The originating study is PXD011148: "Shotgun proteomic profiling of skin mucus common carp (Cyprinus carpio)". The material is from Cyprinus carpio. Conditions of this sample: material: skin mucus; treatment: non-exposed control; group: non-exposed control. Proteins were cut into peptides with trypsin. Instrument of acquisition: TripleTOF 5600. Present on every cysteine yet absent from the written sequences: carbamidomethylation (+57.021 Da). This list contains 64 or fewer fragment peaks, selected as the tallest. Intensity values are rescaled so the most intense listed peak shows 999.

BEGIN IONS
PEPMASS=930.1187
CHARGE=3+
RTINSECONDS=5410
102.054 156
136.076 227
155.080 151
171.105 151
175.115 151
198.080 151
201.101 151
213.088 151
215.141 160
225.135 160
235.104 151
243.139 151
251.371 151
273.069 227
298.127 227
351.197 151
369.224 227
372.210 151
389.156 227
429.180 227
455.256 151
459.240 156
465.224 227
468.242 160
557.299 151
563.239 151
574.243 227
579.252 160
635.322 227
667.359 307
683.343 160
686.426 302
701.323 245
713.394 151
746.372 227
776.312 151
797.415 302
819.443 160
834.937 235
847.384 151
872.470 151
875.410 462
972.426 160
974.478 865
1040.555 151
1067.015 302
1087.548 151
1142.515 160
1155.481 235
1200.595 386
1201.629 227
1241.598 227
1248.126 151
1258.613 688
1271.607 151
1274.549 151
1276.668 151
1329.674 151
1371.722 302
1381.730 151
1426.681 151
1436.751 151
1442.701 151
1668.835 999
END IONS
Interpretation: ICDPGLTSFEPEALGNLVEGTEFHR [90%]
PTMs: only the fixed ones
Matched intensity: 38%
Bond coverage: 10 of 24
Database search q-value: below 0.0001
Precursor neutral mass: 2787.334 Da
Annotated peaks: 102.05 immonium E; 389.16 b3; 459.24 y3; 746.37 y6; 834.94 y15(2+); 875.41 y7; 974.48 y8; 1067.02 y19(2+); 1087.55 y9; 1200.60 y22(2+); 1241.60 y11-17; 1258.61 y11; 1371.72 y12; 1668.84 y15